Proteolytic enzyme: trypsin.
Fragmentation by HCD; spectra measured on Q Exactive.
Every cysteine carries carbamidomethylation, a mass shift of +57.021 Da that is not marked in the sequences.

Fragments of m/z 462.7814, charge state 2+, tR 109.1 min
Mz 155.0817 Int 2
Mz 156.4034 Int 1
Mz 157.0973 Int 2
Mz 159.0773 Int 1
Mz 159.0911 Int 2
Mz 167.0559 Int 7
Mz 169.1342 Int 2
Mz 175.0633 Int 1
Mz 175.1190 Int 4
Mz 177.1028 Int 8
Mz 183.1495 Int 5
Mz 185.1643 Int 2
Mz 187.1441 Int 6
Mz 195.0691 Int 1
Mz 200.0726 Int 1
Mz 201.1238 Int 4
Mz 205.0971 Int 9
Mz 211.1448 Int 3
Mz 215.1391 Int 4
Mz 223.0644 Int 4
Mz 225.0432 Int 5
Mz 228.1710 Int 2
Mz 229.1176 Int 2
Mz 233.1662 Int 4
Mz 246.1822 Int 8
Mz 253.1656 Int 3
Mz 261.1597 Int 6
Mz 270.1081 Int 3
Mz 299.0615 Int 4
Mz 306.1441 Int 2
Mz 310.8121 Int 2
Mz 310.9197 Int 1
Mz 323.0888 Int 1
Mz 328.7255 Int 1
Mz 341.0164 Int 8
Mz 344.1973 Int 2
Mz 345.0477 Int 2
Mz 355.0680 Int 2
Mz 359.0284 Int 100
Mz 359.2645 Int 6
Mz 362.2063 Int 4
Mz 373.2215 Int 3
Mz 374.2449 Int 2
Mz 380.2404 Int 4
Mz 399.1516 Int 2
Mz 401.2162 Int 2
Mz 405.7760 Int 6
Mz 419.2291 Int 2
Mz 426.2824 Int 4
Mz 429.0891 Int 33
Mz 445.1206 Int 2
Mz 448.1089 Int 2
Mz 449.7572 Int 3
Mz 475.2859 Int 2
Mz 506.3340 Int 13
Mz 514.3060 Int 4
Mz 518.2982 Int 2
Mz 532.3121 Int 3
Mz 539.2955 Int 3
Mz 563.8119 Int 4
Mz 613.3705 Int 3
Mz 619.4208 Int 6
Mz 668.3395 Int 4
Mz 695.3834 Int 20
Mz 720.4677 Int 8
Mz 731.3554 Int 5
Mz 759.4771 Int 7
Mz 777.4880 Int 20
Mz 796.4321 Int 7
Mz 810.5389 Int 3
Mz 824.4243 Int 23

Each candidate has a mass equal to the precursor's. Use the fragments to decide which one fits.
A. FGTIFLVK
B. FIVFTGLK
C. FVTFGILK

A fits best. Tally of matched b and y ions: 9 for A, 2 for B and 1 for C.

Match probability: 0.99
Peak annotations:
| m/z | ion |
|---|---|
| 246.1822 | y2 |
| 359.2645 | y3 |
| 506.3340 | y4 |
| 619.4208 | y5 |
| 720.4677 | y6 |
| 777.4880 | y7 |
| 205.0971 | b2 |
| 306.1441 | b3 |
| 419.2291 | b4 |
| 228.1710 | y2-H2O |
| 759.4771 | y7-H2O |
| 380.2404 | y7-H2O++ |
| 401.2162 | b4-H2O |
| 177.1028 | a2 |
| 344.1973 | int TIF-H2O |
| 362.2063 | int TIF |
| 374.2449 | int IFL |